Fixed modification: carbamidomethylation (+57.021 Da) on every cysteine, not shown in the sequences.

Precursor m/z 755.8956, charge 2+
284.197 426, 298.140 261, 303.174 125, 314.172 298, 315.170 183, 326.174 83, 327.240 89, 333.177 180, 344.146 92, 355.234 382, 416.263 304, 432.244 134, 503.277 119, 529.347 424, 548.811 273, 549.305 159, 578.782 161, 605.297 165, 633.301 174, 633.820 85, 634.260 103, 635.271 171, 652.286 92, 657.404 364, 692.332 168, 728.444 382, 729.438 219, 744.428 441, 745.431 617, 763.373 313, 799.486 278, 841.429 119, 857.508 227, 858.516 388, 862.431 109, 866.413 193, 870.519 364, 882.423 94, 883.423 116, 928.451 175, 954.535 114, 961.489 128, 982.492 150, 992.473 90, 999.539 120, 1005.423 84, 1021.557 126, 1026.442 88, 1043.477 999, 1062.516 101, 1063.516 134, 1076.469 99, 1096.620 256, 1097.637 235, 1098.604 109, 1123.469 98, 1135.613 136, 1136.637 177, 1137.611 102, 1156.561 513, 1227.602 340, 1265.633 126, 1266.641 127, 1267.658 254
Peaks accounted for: 928.451 = y8; 1043.477 = y9 +N[Deamidated]; 1156.561 = y10 +L; 578.782 = y10^2; 1227.602 = y11 +A; 284.197 = b3 +AVL; 355.234 = b4 +A; 1026.442 = y9-NH3; 605.297 = y11-H2O^2; 327.240 = a4
Top candidate: AVLALN[Deamidated]GDALYFSR (about even)
Precursor neutral mass: 1509.777 Da

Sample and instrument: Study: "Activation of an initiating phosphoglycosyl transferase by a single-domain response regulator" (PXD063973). Sample: Myxococcus xanthus DK 1622. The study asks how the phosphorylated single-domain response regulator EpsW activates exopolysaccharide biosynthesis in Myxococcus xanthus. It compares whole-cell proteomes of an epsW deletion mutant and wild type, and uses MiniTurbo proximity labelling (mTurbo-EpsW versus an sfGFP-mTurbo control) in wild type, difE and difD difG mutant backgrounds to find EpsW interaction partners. Conditions of this sample: strain: DK1622 background; material: cells. The enzyme used for digestion was trypsin. Recorded with HCD fragmentation (instrument: Orbitrap Exploris 480).